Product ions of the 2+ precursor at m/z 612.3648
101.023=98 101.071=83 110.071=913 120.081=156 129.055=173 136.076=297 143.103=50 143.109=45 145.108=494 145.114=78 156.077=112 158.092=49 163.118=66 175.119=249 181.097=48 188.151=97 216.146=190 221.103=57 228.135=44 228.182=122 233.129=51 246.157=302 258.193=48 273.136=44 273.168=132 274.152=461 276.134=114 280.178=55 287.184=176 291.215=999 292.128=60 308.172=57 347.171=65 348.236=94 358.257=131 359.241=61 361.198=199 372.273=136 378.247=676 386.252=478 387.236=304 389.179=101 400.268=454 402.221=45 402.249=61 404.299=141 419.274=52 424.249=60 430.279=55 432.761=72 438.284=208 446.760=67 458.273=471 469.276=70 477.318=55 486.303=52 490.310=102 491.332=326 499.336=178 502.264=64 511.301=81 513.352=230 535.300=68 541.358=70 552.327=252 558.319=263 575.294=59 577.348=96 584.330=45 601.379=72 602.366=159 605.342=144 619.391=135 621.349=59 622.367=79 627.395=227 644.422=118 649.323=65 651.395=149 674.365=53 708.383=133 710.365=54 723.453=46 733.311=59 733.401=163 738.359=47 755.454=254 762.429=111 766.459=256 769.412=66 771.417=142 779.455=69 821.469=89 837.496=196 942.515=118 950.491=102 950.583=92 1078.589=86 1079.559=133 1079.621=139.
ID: [iTRAQ4plex]-ELAFQISK[iTRAQ4plex], 50%; alternatively [iTRAQ4plex]-ELAFQLSK[iTRAQ4plex], 50%
Observed mass: 1222.715 Da
Peaks accounted for, taking the likeliest candidate: 101.071 -> imm. Q, 120.081 -> imm. F, 145.108 -> cleaved tag, 246.157 -> a1, 274.152 -> b1, 291.215 -> y1, 347.171 -> internal AFQ, 359.241 -> a2, 378.247 -> y2, 387.236 -> b2, 430.279 -> a3, 458.273 -> b3, 491.332 -> y3, 577.348 -> a4, 601.379 -> y4-H2O, 602.366 -> y4-NH3, 605.342 -> b4, 619.391 -> y4, 733.401 -> b5, 766.459 -> y5, 837.496 -> y6, 950.583 -> y7

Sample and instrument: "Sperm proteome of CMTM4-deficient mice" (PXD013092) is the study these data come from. The sample was sourced from Mus musculus. The sample: material: sperm; itraq mix: Cmtm4 knockout and wild type. The peptides come from proteins digested with trypsin. What were the spectra measured on? Q Exactive.